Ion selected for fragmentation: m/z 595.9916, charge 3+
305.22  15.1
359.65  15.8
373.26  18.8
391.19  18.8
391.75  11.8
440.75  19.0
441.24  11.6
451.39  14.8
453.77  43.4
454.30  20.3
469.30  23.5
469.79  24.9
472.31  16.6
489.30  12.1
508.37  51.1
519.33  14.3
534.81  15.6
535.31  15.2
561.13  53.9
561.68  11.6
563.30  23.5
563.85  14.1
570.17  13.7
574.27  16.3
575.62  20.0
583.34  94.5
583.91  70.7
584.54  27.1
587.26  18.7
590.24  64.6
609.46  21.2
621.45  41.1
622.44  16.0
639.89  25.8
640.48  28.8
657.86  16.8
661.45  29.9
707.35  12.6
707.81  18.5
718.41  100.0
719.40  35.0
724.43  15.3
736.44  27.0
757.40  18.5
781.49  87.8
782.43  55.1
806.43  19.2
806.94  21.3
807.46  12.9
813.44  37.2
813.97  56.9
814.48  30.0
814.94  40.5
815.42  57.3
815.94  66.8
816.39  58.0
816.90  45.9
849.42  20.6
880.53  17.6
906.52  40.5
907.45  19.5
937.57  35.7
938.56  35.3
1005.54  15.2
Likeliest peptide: (tmtpro)-DVAAGMGVGDHVVVR - near certain, 99%
Formula: C70[13C]7H129N21[15N]2O23S
Theoretical neutral mass: 1784.9528 Da
Precursor mass error: +0.1 ppm
Cleavages seen: 11 of 14
Taxon: Streptomyces formicae
Measured neutral mass: 1784.953 Da
Order not fixed by the main ion series: D1-V2
Peak assignments:
373.26: y3
472.31: y4
609.46: y5
305.22: y5 2+
724.43: y6
781.49: y7
391.19: y7 2+
880.53: y8
440.75: y8 2+
937.57: y9
469.30: y9 2+
534.81: y10 2+
563.30: y11 2+
519.33: b2
661.45: b4
718.41: b5
849.42: b6
906.52: b7
453.77: b7 2+
1005.54: b8
657.86: b11 2+
806.43: b14 2+
707.35: b12 2+ or y6-NH3
590.24: precursor-H2O 3+
719.40: b5 13C
782.43: y7 13C
907.45: b7 13C

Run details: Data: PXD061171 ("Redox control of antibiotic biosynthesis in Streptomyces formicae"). Sample organism: Streptomyces formicae. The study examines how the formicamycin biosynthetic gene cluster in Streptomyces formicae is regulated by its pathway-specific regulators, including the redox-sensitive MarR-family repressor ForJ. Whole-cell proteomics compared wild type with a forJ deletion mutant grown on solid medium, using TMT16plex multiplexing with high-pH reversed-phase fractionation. The enzyme used for digestion was trypsin. Mass spectrometer Orbitrap Eclipse, fragmentation CID. MS2 resolution: low (0.5 m/z tolerance).